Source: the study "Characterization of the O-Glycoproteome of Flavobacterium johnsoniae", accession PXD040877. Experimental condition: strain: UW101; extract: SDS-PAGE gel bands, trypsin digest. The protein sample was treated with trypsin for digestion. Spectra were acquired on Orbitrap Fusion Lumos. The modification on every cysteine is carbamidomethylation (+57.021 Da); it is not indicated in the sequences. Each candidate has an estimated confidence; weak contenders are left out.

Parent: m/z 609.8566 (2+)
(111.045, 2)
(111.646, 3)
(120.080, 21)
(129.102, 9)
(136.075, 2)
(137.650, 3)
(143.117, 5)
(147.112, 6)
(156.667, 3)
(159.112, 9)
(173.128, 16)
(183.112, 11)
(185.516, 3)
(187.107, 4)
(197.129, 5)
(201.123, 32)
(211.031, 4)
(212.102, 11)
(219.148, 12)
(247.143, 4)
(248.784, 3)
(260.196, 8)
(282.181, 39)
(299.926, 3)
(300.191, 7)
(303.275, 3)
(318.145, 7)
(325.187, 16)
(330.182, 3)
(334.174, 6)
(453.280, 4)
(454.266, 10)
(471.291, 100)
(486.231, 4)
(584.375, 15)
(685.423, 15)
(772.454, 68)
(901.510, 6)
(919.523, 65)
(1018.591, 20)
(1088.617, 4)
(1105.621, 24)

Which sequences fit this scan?
ISVFSTLPNLK
Confidence: 99%

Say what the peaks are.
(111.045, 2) [?]
(111.646, 3) [?]
(120.080, 21) [imm(F)]
(129.102, 9) [y1-H2O]
(136.075, 2) [?]
(137.650, 3) [?]
(143.117, 5) [?]
(147.112, 6) [y1]
(156.667, 3) [?]
(159.112, 9) [internal SV-CO]
(173.128, 16) [a2]
(183.112, 11) [b2-H2O]
(185.516, 3) [?]
(187.107, 4) [internal SV]
(197.129, 5) [?]
(201.123, 32) [b2]
(211.031, 4) [?]
(212.102, 11) [internal PN]
(219.148, 12) [internal VF-CO]
(247.143, 4) [internal VF]
(248.784, 3) [?]
(260.196, 8) [y2]
(282.181, 39) [b3-H2O]
(299.926, 3) [?]
(300.191, 7) [b3]
(303.275, 3) [?]
(318.145, 7) [?]
(325.187, 16) [internal LPN]
(330.182, 3) [?]
(334.174, 6) [internal SVF]
(453.280, 4) [y4-H2O]
(454.266, 10) [y4-NH3]
(471.291, 100) [y4]
(486.231, 4) [?]
(584.375, 15) [y5]
(685.423, 15) [y6]
(772.454, 68) [y7]
(901.510, 6) [y8-H2O]
(919.523, 65) [y8]
(1018.591, 20) [y9]
(1088.617, 4) [?]
(1105.621, 24) [y10]

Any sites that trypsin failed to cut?
No missed sites.

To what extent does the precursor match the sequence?
Computed m/z 609.8583, giving -2.7 ppm error.

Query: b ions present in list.
b2 and b3.